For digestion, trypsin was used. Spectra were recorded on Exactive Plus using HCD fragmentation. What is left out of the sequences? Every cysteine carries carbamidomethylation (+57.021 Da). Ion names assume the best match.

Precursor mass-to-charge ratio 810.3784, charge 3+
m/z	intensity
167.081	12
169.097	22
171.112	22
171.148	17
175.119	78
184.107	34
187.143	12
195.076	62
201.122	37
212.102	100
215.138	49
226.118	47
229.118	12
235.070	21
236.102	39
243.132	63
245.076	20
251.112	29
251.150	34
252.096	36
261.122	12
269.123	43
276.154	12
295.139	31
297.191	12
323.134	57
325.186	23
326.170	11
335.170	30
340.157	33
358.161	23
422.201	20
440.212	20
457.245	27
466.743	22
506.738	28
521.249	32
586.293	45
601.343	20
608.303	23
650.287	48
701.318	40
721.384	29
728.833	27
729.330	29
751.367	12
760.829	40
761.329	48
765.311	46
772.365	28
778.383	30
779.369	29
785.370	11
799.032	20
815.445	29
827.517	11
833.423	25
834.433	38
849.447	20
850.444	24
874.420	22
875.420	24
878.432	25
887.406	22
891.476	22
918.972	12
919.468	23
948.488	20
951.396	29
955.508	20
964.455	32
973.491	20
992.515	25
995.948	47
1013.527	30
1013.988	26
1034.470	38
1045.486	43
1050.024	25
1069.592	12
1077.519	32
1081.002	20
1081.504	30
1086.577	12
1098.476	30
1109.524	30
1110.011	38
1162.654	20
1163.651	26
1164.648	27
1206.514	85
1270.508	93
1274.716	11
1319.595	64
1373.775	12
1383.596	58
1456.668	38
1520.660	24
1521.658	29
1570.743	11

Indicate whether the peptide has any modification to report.
Yes, it carries oxidation on M20.

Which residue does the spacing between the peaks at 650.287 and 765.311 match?
The gap amounts to 115.024; the matching residue is aspartate (D) at residue mass 115.027.

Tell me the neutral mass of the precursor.
2428.113 Da, i.e. (m/z − 1.00728) × 3.

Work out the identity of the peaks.
175.119 = y1 +R | 521.249 = y4 +AQM(ox) | 650.287 = y5 +E | 765.311 = y6 +D | 951.396 = y7 +W | 1098.476 = y8 +F | 1270.508 = y10 +GD | 1383.596 = y11 +L | 1520.660 = y12 +H | 760.829 = y12 2+ | 995.948 = y16 2+ | 1045.486 = y17 2+ +V | 1081.002 = y18 2+ +A | 1109.524 = y19 2+ +G | 772.365 = y20 3+ +P | 212.102 = b2 +NP | 269.123 = b3 +G | 340.157 = b4 +A | 586.293 = y5-CH4SO | 701.318 = y6-CH4SO | 1034.470 = y8-CH4SO | 1206.514 = y10-CH4SO | 1319.595 = y11-CH4SO | 728.833 = y12-CH4SO 2+ | 1077.519 = y19-CH4SO 2+ | 195.076 = b2-NH3 | 251.112 = b3-H2O | 252.096 = b3-NH3 | 323.134 = b4-NH3 | 422.201 = b5-NH3 | 778.383 = b8-H2O | 184.107 = a2 | 226.118 = int(PGA) | 325.186 = int(PGAV) | 358.161 = int(DEI) | 440.212 = int(PGAVD) | 729.330 = y12-CH4SO 2+ isotope | 761.329 = y12 2+ isotope | 1081.504 = y18 2+ isotope | 1521.658 = y12 isotope

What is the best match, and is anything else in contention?
NPGAVDEIIHLGDFWDEAQM(ox)R
Confidence in the match: 99%